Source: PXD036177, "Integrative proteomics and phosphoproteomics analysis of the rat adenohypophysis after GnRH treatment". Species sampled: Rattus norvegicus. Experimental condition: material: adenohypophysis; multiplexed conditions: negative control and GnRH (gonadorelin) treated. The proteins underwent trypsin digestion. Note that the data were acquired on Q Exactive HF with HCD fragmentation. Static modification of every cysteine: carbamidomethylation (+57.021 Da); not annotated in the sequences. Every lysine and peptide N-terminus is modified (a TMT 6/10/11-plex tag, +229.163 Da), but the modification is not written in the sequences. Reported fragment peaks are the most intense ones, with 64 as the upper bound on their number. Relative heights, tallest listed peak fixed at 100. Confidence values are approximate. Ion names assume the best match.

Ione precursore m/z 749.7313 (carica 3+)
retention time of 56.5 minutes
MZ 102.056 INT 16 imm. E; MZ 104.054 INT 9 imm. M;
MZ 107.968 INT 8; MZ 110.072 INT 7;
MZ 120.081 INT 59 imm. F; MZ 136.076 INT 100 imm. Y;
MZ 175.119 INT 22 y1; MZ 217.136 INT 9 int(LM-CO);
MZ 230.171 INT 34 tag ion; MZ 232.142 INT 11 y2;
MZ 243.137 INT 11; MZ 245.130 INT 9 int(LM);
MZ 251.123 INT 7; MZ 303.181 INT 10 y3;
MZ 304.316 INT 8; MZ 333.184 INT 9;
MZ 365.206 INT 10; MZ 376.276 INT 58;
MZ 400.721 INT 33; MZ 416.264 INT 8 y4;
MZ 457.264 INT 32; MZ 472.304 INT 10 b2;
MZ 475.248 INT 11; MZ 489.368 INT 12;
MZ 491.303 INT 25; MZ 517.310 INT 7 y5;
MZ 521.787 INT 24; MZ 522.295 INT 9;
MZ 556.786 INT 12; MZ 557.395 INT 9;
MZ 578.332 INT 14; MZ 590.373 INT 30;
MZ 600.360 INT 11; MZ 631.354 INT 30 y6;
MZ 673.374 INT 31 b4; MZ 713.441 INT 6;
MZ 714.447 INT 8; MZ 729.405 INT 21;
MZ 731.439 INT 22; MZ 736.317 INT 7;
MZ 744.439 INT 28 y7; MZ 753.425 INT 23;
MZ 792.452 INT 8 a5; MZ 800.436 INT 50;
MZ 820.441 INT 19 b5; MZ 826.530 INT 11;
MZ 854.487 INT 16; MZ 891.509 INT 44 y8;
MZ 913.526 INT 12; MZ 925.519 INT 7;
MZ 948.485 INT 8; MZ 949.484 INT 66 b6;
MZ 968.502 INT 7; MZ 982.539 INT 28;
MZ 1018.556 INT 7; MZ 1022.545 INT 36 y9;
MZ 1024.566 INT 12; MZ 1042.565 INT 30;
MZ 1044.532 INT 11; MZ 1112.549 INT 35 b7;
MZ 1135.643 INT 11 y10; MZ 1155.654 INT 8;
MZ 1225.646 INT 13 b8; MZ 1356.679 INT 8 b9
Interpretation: EISNFEYLMFLNTIAGR - 99%
Precursor mass error: +5.0 ppm
Matched intensity: 50%